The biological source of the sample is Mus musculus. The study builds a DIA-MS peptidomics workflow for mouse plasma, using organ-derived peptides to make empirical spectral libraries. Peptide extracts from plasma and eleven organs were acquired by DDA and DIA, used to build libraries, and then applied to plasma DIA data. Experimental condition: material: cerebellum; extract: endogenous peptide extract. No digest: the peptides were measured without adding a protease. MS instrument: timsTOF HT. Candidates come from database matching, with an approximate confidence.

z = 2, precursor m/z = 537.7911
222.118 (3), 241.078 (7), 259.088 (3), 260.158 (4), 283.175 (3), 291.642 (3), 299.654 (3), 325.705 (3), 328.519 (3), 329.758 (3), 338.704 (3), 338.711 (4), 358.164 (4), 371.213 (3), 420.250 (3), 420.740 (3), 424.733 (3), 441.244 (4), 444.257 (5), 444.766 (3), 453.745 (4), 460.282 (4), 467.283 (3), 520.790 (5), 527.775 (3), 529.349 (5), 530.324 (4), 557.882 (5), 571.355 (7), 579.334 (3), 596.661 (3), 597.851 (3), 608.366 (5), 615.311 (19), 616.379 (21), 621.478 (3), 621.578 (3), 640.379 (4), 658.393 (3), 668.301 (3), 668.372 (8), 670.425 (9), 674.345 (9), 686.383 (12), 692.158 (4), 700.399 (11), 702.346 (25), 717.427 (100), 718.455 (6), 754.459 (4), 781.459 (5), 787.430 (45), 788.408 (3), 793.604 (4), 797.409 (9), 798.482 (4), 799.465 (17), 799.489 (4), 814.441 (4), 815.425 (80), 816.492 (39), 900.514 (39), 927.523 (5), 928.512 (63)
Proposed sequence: (+42.01)-SEVTRSLLQ, 0.99
Calculated mass: 1073.5717 Da; Matched intensity: 74%; Backbone bonds with an ion: 7 of 8; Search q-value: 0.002; Protein's organism: Mus musculus; Precursor neutral mass: 1073.568 Da
Identified fragments:
222.118 3 ?
241.078 7 b2-H2O
259.088 3 b2
260.158 4 y2
283.175 3 ?
291.642 3 ?
299.654 3 ?
325.705 3 ?
328.519 3 ?
329.758 3 ?
338.704 3 ?
338.711 4 ?
358.164 4 b3
371.213 3 ?
420.250 3 ?
420.740 3 ?
424.733 3 ?
441.244 4 ?
444.257 5 int(VTRS)
444.766 3 ?
453.745 4 ?
460.282 4 y4
467.283 3 ?
520.790 5 ?
527.775 3 ?
529.349 5 ?
530.324 4 ?
557.882 5 ?
571.355 7 ?
579.334 3 ?
596.661 3 ?
597.851 3 ?
608.366 5 ?
615.311 19 b5
616.379 21 y5
621.478 3 ?
621.578 3 ?
640.379 4 ?
658.393 3 ?
668.301 3 ?
668.372 8 ?
670.425 9 ?
674.345 9 a6
686.383 12 ?
692.158 4 ?
700.399 11 y6-NH3
702.346 25 b6
717.427 100 y6
718.455 6 ?
754.459 4 ?
781.459 5 ?
787.430 45 a7
788.408 3 ?
793.604 4 ?
797.409 9 b7-H2O
798.482 4 y7-H2O
799.465 17 y7-NH3
799.489 4 ?
814.441 4 ?
815.425 80 b7
816.492 39 y7
900.514 39 a8
927.523 5 y8-H2O
928.512 63 b8